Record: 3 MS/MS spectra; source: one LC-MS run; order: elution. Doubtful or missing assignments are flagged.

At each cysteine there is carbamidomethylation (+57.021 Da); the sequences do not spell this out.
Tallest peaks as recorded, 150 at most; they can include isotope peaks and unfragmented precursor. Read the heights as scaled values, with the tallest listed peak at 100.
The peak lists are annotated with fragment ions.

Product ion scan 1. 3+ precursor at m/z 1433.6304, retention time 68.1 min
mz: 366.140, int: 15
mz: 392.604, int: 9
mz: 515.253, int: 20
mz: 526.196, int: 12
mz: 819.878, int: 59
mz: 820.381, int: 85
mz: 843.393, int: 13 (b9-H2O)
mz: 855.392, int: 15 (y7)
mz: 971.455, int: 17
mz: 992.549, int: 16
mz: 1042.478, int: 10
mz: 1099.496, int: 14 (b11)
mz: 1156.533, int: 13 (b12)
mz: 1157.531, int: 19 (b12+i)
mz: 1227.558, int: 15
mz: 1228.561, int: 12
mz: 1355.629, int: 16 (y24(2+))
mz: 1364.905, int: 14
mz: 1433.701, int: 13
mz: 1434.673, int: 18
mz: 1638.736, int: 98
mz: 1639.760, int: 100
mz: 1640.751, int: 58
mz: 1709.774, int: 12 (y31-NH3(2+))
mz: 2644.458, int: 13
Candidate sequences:
* SPTSTNSSVHTGSDVEQDPEKKAPSSHFSASEESMDFLDK via the M+3 peak - doubtful, 35%
* SPTSTNSSVHTGSDVEQ(+0.98)DPEKKAPSSHFSASEESMDFLDK via the M+2 peak - doubtful, 15%
* SPTSTN(+0.98)SSVHTGSDVEQDPEKKAPSSHFSASEESMDFLDK via the M+2 peak - doubtful, 10%

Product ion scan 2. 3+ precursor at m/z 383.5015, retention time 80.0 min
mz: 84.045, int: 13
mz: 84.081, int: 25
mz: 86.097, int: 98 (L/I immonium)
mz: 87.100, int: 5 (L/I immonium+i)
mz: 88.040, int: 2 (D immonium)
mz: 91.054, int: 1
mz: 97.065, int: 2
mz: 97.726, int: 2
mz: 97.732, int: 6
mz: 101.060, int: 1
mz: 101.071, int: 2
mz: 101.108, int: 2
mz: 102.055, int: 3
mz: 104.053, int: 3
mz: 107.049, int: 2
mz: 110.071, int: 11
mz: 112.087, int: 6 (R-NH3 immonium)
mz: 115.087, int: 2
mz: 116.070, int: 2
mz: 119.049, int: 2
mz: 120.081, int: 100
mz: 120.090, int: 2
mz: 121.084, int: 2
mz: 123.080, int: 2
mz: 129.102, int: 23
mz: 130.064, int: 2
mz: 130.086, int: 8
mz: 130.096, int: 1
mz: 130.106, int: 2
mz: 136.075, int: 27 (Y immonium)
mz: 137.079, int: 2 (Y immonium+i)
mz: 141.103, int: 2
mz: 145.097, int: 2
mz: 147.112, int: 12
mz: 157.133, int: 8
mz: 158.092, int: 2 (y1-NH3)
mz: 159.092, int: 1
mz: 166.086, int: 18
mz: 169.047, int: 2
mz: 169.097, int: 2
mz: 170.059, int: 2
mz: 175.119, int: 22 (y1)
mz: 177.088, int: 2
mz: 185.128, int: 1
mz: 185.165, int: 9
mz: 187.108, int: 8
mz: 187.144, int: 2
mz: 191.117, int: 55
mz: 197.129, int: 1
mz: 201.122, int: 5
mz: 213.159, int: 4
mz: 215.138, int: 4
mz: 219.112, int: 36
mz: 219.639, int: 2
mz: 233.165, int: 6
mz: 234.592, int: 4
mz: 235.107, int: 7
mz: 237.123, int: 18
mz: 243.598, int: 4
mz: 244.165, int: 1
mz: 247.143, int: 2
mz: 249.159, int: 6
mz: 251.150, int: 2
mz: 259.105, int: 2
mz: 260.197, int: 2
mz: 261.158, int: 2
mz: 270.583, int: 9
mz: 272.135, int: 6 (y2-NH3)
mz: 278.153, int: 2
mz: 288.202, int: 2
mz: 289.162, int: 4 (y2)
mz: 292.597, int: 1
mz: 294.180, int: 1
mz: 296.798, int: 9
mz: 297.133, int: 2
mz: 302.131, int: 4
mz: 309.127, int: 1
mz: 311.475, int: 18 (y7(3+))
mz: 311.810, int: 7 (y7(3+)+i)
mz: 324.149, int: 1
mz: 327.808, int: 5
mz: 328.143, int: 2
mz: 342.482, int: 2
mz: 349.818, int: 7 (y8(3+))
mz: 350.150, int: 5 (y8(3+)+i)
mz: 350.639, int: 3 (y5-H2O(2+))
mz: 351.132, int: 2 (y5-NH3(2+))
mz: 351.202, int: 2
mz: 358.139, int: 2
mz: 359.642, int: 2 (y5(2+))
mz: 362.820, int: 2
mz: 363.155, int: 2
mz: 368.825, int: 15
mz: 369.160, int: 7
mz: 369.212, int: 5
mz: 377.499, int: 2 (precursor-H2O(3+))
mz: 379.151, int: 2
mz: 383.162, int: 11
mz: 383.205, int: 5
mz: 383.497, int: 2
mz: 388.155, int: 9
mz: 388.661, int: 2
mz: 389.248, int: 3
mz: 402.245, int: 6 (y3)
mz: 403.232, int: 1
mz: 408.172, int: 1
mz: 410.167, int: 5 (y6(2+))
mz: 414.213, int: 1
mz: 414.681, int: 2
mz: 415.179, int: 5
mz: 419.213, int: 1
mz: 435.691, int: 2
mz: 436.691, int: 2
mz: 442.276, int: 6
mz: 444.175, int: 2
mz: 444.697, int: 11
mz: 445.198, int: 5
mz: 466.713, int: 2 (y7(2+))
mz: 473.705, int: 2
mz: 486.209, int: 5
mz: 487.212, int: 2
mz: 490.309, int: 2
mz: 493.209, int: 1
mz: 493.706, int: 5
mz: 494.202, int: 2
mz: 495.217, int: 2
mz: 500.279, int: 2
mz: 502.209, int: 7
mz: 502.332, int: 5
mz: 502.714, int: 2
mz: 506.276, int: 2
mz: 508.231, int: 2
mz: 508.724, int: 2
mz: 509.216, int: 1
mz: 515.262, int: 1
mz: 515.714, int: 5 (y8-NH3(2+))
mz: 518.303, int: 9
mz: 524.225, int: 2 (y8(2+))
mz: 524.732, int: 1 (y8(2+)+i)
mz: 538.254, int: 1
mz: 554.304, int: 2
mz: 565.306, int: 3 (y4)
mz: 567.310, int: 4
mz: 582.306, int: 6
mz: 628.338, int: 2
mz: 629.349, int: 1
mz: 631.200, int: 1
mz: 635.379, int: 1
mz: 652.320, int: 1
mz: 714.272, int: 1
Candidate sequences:
* TDLTDYLNR with a calcium ion in place of two protons (+37.947 Da); the site is not settled - leaning, 75%

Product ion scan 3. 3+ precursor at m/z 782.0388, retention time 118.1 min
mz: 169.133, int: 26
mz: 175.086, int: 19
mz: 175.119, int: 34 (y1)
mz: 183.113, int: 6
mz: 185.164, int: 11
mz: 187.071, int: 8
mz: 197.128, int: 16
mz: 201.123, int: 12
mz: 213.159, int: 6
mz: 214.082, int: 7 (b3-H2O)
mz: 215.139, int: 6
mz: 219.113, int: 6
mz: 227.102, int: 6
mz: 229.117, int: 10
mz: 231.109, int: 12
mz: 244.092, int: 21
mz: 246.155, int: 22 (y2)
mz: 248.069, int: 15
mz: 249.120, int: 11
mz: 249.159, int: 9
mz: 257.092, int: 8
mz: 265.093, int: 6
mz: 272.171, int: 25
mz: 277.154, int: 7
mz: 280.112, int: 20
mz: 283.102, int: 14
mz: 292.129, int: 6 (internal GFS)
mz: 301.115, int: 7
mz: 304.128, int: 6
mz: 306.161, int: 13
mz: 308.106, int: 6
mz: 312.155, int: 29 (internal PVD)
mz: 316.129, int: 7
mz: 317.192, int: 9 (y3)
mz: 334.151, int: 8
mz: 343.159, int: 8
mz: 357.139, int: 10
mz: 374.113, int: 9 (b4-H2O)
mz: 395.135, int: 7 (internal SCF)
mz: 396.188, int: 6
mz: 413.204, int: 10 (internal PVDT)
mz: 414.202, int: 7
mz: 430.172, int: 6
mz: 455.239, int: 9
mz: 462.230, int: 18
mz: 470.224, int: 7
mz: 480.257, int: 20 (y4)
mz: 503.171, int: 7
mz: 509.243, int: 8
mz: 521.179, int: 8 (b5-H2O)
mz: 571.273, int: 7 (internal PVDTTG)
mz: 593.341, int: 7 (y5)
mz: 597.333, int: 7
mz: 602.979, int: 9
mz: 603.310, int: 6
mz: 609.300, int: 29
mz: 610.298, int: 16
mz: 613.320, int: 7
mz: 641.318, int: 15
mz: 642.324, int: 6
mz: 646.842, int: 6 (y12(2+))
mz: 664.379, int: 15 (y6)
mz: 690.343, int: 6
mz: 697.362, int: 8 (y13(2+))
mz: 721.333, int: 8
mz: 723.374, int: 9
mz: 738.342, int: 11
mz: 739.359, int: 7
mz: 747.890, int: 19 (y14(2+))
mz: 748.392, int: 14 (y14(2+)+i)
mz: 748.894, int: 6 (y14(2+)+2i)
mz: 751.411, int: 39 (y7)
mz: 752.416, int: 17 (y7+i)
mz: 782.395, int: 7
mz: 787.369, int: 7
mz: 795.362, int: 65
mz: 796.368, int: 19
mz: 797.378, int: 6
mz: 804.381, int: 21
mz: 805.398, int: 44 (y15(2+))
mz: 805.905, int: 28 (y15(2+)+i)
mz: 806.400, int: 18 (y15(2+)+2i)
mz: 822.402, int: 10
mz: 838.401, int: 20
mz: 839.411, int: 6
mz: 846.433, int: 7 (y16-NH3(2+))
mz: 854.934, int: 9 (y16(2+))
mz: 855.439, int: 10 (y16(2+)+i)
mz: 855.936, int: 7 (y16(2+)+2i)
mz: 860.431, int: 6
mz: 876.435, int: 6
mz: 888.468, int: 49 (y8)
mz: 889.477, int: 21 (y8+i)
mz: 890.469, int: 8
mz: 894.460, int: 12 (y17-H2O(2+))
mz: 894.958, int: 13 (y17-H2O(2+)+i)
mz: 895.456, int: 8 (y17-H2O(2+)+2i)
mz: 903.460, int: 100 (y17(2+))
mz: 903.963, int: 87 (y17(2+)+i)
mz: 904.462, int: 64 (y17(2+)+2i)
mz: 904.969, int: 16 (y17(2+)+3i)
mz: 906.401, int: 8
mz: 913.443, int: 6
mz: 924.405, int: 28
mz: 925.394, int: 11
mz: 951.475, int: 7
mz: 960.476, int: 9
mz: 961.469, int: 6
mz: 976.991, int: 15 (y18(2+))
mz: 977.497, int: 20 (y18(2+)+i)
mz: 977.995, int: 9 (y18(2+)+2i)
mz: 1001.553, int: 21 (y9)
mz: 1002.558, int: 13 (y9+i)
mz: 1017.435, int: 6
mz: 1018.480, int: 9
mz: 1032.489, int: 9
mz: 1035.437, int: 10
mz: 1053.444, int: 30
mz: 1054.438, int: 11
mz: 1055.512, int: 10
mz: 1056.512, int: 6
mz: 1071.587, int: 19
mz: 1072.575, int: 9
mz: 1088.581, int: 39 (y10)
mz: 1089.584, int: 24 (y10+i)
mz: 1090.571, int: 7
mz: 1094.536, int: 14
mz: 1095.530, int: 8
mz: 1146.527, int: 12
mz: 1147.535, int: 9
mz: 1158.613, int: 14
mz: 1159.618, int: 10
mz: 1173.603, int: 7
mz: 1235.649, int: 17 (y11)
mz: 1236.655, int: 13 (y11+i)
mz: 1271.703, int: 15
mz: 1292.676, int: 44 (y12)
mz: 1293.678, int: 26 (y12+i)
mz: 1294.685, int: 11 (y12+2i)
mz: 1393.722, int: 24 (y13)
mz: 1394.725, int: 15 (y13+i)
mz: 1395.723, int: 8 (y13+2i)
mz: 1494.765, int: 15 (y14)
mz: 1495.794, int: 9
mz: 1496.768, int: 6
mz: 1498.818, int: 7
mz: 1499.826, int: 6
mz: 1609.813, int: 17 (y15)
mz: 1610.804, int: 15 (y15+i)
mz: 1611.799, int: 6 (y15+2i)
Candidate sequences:
* GSSCFPVDTTGFSLHSAIYAAR - confident, 99%

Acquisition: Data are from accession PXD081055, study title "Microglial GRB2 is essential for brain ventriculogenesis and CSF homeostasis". Sampled organism(s): Mus musculus. Experimental condition: material: whole brain; genotype: wild type (Grb2 fl/fl control). Proteolysis was carried out with trypsin. Run on Q Exactive Plus, fragmented with HCD.